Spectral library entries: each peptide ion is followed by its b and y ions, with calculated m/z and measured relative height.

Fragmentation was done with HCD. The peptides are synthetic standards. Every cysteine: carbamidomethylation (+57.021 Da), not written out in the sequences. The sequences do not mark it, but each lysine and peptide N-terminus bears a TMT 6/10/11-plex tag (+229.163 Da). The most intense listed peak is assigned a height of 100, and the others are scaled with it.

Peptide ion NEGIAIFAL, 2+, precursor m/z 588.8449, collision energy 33
132.10 7 y1
203.14 17 y2
344.21 2 b1
350.21 5 y3
473.26 2 b2
530.28 7 b3
643.36 27 b4
714.40 100 b5
827.48 86 b6
974.55 16 b7
1045.59 3 b8

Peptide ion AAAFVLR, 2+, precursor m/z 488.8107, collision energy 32
175.12 100 y1
288.20 4 y2
301.21 15 b1
372.24 11 b2
387.27 3 y3
443.28 28 b3
534.34 4 y4
590.35 85 b4
605.38 8 y5
676.41 22 y6
689.42 98 b5
802.50 34 b6

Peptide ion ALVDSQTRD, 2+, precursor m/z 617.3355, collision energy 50
134.04 2 y1
290.15 11 y2
301.21 100 b1
391.19 9 y3
414.29 85 b2
513.36 35 b3
519.25 4 y4
606.28 46 y5
628.39 73 b4
715.42 8 b5

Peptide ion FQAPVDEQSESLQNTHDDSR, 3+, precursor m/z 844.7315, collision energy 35
175.12 11 y1
262.15 62 y2
315.14 5 y5^2
377.18 17 y3
377.24 14 b1
422.68 1 y7^2
492.20 13 y4
505.30 44 b2
543.25 1 y9^2
576.33 100 b3
586.77 1 y10^2
629.26 17 y5
673.39 8 b4
730.31 15 y6
772.46 38 b5
887.48 59 b6
972.41 18 y8
1016.53 28 b7
1085.50 11 y9
1144.58 12 b8
1172.53 20 y10
1231.62 3 b9
1301.57 8 y11
1360.66 4 b10
1388.60 15 y12
1447.69 4 b11
1560.77 2 b12

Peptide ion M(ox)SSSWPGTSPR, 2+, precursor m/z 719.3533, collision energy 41
175.12 79 y1
272.17 67 y2
359.20 38 y3
377.21 10 b1
444.22 5 y8^2
460.25 8 y4
464.24 5 b2
517.27 12 y5
551.27 9 b3
614.33 85 y6
638.30 19 b4
800.40 41 y7
824.38 14 b5
887.44 36 y8
974.47 100 y9
1061.50 75 y10

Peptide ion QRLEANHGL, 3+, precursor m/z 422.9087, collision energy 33
132.10 6 y1
189.12 9 y2
257.67 2 b2^2
326.18 2 y3
358.23 2 b1
378.73 4 b4^2
414.25 4 b5^2
471.27 100 b6^2
539.80 5 b7^2
568.31 3 b8^2
941.54 3 b6

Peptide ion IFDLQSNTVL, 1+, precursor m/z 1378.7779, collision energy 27
343.25 18 b1
490.32 16 b2
605.35 78 b3
661.35 2 y6
718.43 43 b4
846.49 70 b5
933.52 29 b6
1036.53 3 y9
1047.57 36 b7
1148.61 62 b8
1247.68 100 b9

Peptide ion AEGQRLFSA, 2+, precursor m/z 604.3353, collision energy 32
177.09 48 y2
301.21 47 b1
324.16 20 y3
386.22 100 b5^2
430.25 71 b2
437.24 2 y4
442.76 31 b6^2
487.27 17 b3
516.30 54 b7^2
559.81 69 b8^2
593.34 6 y5
615.33 27 b4
778.42 47 y7
907.46 27 y8

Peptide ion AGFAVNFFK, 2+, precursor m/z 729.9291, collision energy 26
301.21 56 b1
358.23 22 b2
376.28 65 y1
505.30 66 b3
523.34 53 y2
576.33 57 b4
670.41 31 y3
675.40 78 b5
784.46 100 y4
789.45 27 b6
883.52 66 y5
936.51 56 b7
954.56 51 y6
1083.58 54 b8
1101.63 43 y7
1158.65 75 y8

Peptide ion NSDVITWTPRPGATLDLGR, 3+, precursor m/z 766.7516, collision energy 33
175.12 15 y1
345.22 100 y3
546.27 23 b3
645.34 8 b4
700.38 8 b10^2
758.42 15 b5
859.47 8 b6
876.99 15 y16^2
899.49 15 y9
977.52 77 b16^2
978.02 77 y18^2

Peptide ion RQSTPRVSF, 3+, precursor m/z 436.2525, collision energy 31
166.09 45 y1
193.64 18 b1^2
253.12 25 y2
257.67 8 b2^2
301.18 3 b3^2
303.17 9 y5^2
351.71 20 b4^2
386.27 13 b1
508.29 5 y4
605.34 100 y5
706.39 14 y6
793.42 24 y7
921.48 13 y8